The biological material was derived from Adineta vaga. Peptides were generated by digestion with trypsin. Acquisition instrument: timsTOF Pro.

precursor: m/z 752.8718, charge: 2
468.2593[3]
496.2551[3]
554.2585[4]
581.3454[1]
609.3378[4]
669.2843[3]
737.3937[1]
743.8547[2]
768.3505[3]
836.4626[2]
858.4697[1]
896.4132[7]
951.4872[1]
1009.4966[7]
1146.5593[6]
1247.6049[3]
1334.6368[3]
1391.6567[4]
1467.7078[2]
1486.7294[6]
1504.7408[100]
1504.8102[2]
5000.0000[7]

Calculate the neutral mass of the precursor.
1503.729 Da, found by subtracting 1.00728 from the m/z and multiplying the difference by 2.

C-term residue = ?
It is arginine (R).

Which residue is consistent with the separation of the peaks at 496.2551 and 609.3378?
The two peaks differ by 113.0827; this matches leucine or isoleucine (L/I), residue mass 113.0841.

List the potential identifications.
  LGSTHLQVDEYSR (99%)

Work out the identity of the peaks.
554.2585 → y4
669.2843 → y5
768.3505 → y6
896.4132 → y7
1009.4966 → y8
1146.5593 → y9
1247.6049 → y10
1334.6368 → y11
1391.6567 → y12
496.2551 → b5
609.3378 → b6
737.3937 → b7
836.4626 → b8
951.4872 → b9
468.2593 → a5
581.3454 → a6
1504.7408 → prec

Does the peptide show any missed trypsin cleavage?
It has none.